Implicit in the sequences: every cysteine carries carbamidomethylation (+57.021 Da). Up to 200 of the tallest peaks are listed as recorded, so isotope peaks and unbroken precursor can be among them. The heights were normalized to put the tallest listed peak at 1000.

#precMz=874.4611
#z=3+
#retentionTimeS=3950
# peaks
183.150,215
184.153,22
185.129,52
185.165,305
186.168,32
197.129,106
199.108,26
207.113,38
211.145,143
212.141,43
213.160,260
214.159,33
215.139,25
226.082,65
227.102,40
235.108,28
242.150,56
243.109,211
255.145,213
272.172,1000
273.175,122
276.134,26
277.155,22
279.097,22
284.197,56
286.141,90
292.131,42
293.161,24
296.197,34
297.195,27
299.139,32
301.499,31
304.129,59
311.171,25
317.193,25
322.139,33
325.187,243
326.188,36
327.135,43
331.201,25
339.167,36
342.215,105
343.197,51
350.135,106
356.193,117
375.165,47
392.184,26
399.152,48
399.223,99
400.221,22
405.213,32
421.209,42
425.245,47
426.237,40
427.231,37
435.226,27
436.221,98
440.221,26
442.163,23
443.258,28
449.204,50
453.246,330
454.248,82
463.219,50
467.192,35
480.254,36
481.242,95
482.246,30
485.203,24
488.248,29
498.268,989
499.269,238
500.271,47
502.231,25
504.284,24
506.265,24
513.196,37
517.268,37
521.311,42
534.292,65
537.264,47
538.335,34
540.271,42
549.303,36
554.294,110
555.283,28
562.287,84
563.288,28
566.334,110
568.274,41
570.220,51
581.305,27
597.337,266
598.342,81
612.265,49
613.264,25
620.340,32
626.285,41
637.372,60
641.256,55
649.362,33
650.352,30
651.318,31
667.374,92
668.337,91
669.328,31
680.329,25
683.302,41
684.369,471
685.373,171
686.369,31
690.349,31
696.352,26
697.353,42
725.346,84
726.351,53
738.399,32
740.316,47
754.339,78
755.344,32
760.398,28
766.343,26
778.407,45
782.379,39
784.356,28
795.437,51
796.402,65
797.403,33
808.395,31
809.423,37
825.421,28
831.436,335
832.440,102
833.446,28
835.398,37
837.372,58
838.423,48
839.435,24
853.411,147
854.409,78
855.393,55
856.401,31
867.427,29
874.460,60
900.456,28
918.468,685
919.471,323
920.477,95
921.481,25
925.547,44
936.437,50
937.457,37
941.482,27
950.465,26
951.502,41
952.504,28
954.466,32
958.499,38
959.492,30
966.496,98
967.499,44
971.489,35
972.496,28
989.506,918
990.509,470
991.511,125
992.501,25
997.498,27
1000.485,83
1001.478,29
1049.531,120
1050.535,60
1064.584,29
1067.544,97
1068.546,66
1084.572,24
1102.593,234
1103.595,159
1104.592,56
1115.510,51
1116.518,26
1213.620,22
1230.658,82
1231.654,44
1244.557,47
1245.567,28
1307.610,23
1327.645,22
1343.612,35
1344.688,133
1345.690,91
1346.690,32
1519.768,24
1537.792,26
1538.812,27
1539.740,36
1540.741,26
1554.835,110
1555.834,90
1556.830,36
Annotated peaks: 183.150 internal-PI-CO | 184.153 internal-PI-CO+i | 185.129 internal-AL | 185.165 a2 | 186.168 a2+i | 197.129 internal-VP | 199.108 internal-TP | 207.113 internal-SF-CO | 211.145 internal-PI | 213.160 b2 | 215.139 internal-LT | 227.102 internal-PE | 235.108 internal-SF | 242.150 internal-QL | 243.109 internal-NQ | 255.145 y2-NH3 | 272.172 y2 | 273.175 y2+i | 279.097 internal-DY | 284.197 b3 | 286.141 internal-VAD | 292.131 internal-YGA | 299.139 internal-YY-CO | 304.129 internal-SFS-H2O | 322.139 internal-SFS | 325.187 internal-PIN | 326.188 internal-PIN+i | 327.135 internal-YY | 343.197 internal-GALT | 350.135 internal-ADY | 356.193 internal-INQ | 399.223 b4 | 400.221 internal-QLAS | 405.213 internal-YGAL | 421.209 internal-SFSV | 426.237 internal-TPIN | 427.231 internal-NQLA | 442.163 internal-DYY | 449.204 internal-VADY | 453.246 internal-PINQ | 454.248 internal-PINQ+i | 480.254 y4-H2O | 481.242 y4-NH3 | 482.246 y4-NH3+i | 498.268 y4 | 499.269 y4+i | 500.271 y4+2i | 513.196 internal-ADYY | 534.292 a5 | 562.287 b5 | 563.288 b5+i | 566.334 internal-PINQL | 597.337 y5 | 598.342 y5+i | 637.372 internal-PINQLA | 684.369 y6 | 685.373 y6+i | 697.353 a6 | 725.346 b6 | 726.351 b6+i | 782.379 b7 | 831.436 y7 | 832.440 y7+i | 833.446 y7+2i | 835.398 b8-H2O | 853.411 b8 | 854.409 b8+i | 874.460 precursor(3+) | 900.456 y8-H2O | 918.468 y8 | 919.471 y8+i | 920.477 y8+2i | 921.481 y8+3i | 966.496 b9 | 967.499 b9+i | 971.489 y9-H2O | 972.496 y9-H2O+i | 989.506 y9 | 990.509 y9+i | 991.511 y9+2i | 1049.531 b10-H2O | 1050.535 b10-H2O+i | 1067.544 b10 | 1068.546 b10+i | 1084.572 y10-H2O | 1102.593 y10 | 1103.595 y10+i | 1104.592 y10+2i | 1213.620 y11-NH3 | 1230.658 y11 | 1231.654 y11+i | 1344.688 y12 | 1345.690 y12+i | 1346.690 y12+2i | 1519.768 b14 | 1537.792 y14-NH3 | 1554.835 y14 | 1555.834 y14+i | 1556.830 y14+2i
Likeliest peptide: IVADYYGALTPINQLASFSVPEPR
Match confidence: firm, 99%
Chemical formula: C121H185N29O36 | Mass error: +3.0 ppm | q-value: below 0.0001 | From protein: Ribosome-recycling factor (frr, A0ABY6IET0) | Protein positions: 40-63 | Taxon: Streptomyces peucetius | Neutral mass: 2620.361 Da | Stretches of unproven order: I1-V2, P11-I12, P21-E22, P23-R24

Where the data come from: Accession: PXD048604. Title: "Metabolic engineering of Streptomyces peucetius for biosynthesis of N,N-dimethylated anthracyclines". The origin of the sample is Streptomyces peucetius subsp. caesius. Proteolytic enzyme: trypsin. Fragmentation was carried out by HCD, with Q Exactive HF as the instrument.